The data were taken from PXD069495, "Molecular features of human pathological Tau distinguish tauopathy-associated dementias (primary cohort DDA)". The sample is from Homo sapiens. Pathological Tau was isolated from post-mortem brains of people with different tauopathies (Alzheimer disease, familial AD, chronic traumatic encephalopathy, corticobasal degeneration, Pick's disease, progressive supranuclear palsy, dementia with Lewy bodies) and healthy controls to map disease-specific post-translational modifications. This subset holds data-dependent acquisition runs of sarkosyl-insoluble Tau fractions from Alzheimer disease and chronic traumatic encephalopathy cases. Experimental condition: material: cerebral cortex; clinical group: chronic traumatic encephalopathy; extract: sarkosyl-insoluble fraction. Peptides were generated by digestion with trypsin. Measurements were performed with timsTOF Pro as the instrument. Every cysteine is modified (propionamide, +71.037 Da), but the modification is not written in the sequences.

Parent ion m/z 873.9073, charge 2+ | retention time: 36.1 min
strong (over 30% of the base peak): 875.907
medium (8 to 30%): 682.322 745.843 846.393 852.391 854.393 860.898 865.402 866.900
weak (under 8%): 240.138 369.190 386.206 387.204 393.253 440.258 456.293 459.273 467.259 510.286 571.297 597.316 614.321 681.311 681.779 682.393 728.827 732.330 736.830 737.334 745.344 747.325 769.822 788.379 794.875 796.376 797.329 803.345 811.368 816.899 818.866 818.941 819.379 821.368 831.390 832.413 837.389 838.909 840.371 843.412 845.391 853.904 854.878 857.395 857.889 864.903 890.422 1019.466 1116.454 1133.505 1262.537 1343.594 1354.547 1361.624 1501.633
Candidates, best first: {"GTVQVENEAHCDFVK": "99%"}
Modified residues: only the fixed ones
Molecular formula: C74H115N21O26S
Explained intensity: 33%
Source protein: Septin-6 (SEPTIN6, Q14141)
Location: 259-273
Neutral mass: 1745.800 Da
Order not fixed by the main ion series: C11-D12, V14-K15
Peak identities:
240.138 b(3)-H2O
386.206 b(4)
393.253 y(3)
467.259 b(5)-H2O
614.321 b(6)
681.311 y(11)²⁺
682.322 y(5)
736.830 y(12)-NH3²⁺
745.344 y(12)²⁺
745.843 y(12)²⁺ 13C
794.875 y(13)²⁺
819.379 y(6)
840.371 b(8)-NH3
845.391 y(14)²⁺
857.395 b(8)
864.903 p-H2O²⁺
865.402 p-NH3²⁺
890.422 y(7)
1019.466 y(8)
1133.505 y(9)
1262.537 y(10)
1343.594 y(11)-H2O
1354.547 b(12)
1361.624 y(11)
1501.633 b(13)